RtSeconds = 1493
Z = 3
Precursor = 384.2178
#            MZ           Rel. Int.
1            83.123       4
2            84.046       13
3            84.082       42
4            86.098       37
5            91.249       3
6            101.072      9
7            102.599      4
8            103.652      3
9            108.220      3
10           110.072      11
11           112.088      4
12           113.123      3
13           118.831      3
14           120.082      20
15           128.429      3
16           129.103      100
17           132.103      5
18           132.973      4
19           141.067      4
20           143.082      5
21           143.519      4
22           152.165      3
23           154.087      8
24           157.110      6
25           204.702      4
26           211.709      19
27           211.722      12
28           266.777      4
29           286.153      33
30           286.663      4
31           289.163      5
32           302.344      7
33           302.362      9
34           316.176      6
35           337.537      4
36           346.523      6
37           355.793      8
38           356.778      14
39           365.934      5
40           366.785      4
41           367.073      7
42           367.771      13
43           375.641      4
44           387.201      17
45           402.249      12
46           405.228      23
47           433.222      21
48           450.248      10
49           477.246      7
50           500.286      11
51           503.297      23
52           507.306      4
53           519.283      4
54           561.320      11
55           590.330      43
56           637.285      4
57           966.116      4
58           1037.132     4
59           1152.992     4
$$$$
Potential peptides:
  REFKSTNRL (confident)
PTMs: none
Elemental formula: C49H83N17O15
Calculated monoisotopic mass: 1149.6255 Da
Precursor error: +5.3 ppm
Bond coverage: 6 of 8
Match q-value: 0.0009
Observed mass: 1149.632 Da
Stretches of unproven order: R1-E2, N7-R8
Fragment matches: imm E-H2O = 84.046, imm K-NH3 = 84.082, imm L/I = 86.098, imm R-NH3 = 112.088, imm F = 120.082, y(1) = 132.103, b(2) = 286.153, y(5)-H2O++ = 286.663, y(3) = 402.249, a(3) = 405.228, b(3) = 433.222, y(4) = 503.297, b(4) = 561.320, y(5) = 590.330

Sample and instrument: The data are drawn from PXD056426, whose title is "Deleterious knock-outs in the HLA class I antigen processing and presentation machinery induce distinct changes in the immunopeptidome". Sample origin: Homo sapiens. Recorded for this sample: strain: HAP1; material: cultured cells; extract: HLA class I immunopeptides (W6/32 immunoprecipitation). Protease treatment was omitted before the peptides were measured. The spectra come from Q Exactive HF, and fragmentation was by HCD.